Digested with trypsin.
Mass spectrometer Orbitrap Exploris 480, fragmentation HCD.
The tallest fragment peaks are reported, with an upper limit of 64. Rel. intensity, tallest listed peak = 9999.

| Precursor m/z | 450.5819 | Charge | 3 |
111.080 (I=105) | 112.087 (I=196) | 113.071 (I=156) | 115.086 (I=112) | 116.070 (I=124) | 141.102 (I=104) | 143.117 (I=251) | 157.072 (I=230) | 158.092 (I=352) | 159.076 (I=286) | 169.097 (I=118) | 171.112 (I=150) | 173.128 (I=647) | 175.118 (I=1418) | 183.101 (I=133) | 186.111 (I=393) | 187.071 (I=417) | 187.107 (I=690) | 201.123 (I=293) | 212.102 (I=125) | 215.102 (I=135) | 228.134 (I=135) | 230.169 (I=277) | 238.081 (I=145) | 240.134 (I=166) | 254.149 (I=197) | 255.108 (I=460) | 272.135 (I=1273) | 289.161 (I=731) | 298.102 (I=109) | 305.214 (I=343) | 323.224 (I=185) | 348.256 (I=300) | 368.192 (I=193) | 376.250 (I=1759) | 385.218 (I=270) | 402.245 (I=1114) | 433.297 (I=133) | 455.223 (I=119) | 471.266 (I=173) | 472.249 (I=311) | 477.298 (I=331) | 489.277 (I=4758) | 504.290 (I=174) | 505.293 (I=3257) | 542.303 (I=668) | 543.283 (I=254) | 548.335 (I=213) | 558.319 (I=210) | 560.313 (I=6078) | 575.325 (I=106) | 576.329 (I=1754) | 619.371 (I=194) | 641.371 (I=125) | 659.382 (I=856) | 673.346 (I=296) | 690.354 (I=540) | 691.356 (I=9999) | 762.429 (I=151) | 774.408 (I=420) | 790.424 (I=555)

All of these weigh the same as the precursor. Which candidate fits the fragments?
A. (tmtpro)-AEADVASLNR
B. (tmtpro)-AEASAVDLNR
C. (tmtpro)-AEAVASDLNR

Candidate A.

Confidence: 0.99
Annotated peaks: 112.09 -> imm(R-NH3) | 143.12 -> VA-CO internal | 158.09 -> y(1)-NH3 | 159.08 -> AS internal | 171.11 -> VA internal | 173.13 -> SL-CO internal | 175.12 -> y(1) | 187.07 -> AD internal | 187.11 -> DV-CO internal | 201.12 -> SL internal | 215.10 -> DV internal | 228.13 -> LN internal | 272.14 -> y(2)-NH3 | 289.16 -> y(2) | 305.21 -> whole tag | 348.26 -> a(1) | 376.25 -> b(1) | 385.22 -> y(3)-NH3 | 402.25 -> y(3) | 471.27 -> y(4)-H2O | 472.25 -> y(4)-NH3 | 477.30 -> a(2) | 489.28 -> y(4) | 505.29 -> b(2) | 542.30 -> y(5)-H2O | 543.28 -> y(5)-NH3 | 548.34 -> a(3) | 558.32 -> b(3)-H2O | 560.31 -> y(5) | 576.33 -> b(3) | 641.37 -> y(6)-H2O | 659.38 -> y(6) | 673.35 -> b(4)-H2O | 691.36 -> b(4) | 762.43 -> a(5) | 774.41 -> y(7) | 790.42 -> b(5)